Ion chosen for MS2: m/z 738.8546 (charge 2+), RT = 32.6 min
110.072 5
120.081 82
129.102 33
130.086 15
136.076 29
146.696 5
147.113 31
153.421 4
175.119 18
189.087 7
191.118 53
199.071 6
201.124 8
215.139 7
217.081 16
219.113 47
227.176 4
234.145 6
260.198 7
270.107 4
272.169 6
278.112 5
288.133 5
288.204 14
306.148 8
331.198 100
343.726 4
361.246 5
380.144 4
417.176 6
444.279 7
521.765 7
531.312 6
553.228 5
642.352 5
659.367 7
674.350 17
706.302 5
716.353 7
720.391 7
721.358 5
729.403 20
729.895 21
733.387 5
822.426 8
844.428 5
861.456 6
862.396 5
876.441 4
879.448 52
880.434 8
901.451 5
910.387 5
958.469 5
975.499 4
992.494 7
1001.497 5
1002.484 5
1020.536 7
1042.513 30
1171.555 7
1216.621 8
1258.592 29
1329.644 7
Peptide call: FASEYGYQSLPSK
Probability: 0.99
Modified residues: none
Molecular formula: C68H97N15O22
Monoisotopic mass: 1475.6933 Da
Explained intensity: 71%
Backbone bonds with an ion: 12 of 12
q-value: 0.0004
Protein match: beta-mannosidase (PSYICH_LOCUS2676, A0A9P0G653)
Position in protein: 555-567
Protein's organism: Psylliodes chrysocephalus
Measured neutral mass: 1475.695 Da
Peak labels: y3+ 331.198, Imm-F 120.081, a2+ 191.118, y8+ 879.448, b2+ 219.113, y1-H2O+ 129.102, y1+ 147.113, y9+ 1042.513, y11+ 1258.592, Imm-Y 136.076, internal-SE 217.081, y1-NH3+ 130.086, internal-SL 201.124, y7+ 822.426, b3+ 306.148, y9++ 521.765, y10+ 1171.555, internal-SE-CO 189.087, y6+ 659.367, y12+ 1329.644, y4+ 444.279, y2+ 234.145, y5+ 531.312, b4-H2O+ 417.176, y8-H2O+ 861.456, internal-SE-H2O 199.071, y6-NH3+ 642.352, b3-H2O+ 288.133, internal-SEY 380.144

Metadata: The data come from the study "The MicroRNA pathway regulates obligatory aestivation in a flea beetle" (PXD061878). The material is from Psylliodes chrysocephalus. Sample details: material: whole body, adult females (pool of 4). Cleaved with trypsin. The mass spectrometer used was Q Exactive, with HCD as the fragmentation method.